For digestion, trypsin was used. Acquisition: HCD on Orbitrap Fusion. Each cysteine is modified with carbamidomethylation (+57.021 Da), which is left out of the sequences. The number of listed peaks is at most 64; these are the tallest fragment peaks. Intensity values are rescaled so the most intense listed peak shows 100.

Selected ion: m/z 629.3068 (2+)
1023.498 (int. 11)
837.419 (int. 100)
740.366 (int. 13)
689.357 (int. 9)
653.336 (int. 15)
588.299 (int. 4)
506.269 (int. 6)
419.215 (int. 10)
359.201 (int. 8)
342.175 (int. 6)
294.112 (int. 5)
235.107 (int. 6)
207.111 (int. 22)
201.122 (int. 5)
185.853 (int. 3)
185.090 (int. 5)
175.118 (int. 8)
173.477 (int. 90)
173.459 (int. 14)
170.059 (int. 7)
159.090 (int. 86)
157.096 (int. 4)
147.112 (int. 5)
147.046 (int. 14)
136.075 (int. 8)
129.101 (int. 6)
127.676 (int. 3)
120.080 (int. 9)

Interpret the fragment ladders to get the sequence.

Precursor at m/z 629.3068 and 2+, hence neutral mass 1256.599 Da.

y series (read from the C-terminus; start 19.018, water plus a proton):
y1 175.118: +156.100 = R
y3 359.201: +184.083 = a gap (could be P + S, in either order)
y4 506.269: +147.068 = F
y5 653.336: +147.067 = F
y6 740.366: +87.030 = S
y7 837.419: +97.053 = P
y8 1023.498: +186.079 = W
The last y ion falls 234.11 short of MH+, which corresponds to a gap (could be A + Y, or F + S, or H + P, in either order)

Reading, N- to C-terminus: <gap 234.11>WPSFF<gap 184.083>R (unresolved stretches are given as masses).

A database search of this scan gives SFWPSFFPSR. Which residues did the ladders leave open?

SF accounts for the 234.11 gap (calc. 234.100).
PS accounts for the 184.083 gap (calc. 184.085).
The peptide's calculated mass is 1256.598 Da.

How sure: 99%
Peaks accounted for:
y1	175.118
y3	359.201
y4	506.269
y5	653.336
y6	740.366
y7	837.419
y7++	419.215
y8	1023.498
b2	235.107
y3-NH3	342.175
a2	207.111
internal-PS-CO	157.096
internal-PS	185.090
imm(F)	120.080
imm(W)	159.090